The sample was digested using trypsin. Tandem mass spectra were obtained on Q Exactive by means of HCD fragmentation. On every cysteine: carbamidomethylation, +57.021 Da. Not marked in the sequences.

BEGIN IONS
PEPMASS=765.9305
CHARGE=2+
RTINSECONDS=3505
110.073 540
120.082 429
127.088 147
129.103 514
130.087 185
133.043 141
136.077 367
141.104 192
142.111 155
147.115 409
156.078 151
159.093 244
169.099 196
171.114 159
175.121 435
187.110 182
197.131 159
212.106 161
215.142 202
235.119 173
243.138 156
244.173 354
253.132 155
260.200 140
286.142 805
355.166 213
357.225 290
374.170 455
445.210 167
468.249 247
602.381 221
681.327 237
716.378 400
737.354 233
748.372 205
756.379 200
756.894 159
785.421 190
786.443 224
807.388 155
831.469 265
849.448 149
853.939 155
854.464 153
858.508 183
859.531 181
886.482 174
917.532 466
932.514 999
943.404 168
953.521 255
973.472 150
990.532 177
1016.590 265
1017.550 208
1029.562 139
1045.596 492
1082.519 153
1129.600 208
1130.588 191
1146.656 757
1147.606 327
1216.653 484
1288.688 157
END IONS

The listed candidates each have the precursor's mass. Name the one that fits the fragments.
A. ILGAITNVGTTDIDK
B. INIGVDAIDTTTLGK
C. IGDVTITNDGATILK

The answer is C, IGDVTITNDGATILK. The counts of b and y ions that match are 1 for A, 1 for B and 9 for C.

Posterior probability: 99%
Peak annotations: 129.103 (y1-H2O) | 130.087 (y1-NH3) | 147.115 (y1) | 171.114 (b2) | 260.200 (y2) | 286.142 (b3) | 468.249 (b5-H2O) | 602.381 (y6) | 831.469 (y8) | 932.514 (y9) | 1045.596 (y10) | 1129.600 (y11-NH3) | 1146.656 (y11)